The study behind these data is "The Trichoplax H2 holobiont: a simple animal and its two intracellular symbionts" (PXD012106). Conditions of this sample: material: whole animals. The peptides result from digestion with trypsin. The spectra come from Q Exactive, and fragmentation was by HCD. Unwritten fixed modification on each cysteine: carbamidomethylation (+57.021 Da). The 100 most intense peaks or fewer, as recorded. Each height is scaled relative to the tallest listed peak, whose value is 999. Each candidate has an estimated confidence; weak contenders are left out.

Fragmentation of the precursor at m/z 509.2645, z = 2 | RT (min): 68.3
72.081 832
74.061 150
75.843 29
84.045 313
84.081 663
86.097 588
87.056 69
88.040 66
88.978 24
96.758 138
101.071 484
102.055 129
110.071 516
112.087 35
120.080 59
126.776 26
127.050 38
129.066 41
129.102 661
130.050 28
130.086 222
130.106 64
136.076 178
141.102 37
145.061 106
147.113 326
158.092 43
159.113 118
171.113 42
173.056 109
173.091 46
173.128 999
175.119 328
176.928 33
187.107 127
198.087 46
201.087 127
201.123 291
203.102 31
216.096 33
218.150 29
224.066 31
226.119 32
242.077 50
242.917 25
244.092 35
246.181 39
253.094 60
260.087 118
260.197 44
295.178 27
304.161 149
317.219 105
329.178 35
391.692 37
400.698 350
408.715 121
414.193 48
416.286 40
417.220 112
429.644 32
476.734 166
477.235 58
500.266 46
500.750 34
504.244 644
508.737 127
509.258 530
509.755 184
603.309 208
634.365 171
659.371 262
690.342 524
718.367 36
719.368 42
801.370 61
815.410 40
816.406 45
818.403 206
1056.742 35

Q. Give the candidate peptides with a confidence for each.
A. DGSVNEVAVK
Reliability: confident

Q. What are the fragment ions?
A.
V immonium	72.081
K-NH3 immonium	84.081
y(1)-H2O	129.102
y(1)	147.113
E-H2O immonium	84.045
y(6)	659.371
y(1)-NH3	130.086
E immonium	102.055
b(3)	260.087
b(2)	173.056
a(2)	145.061
y(3)	317.219
N immonium	87.056
a(1)	88.040
y(1)-H2O M+1	130.106
b(3)-H2O	242.077
y(4)	416.286
y(2)	246.181
prec-NH3^2	500.750
Likely also present: SLQSVAEER/2 at m/z 509.76, with y(1) 175.119, b(2) 201.123, y(2) 304.161, y(4) 504.244, y(5) 603.309, y(6) 690.342, y(7) 818.403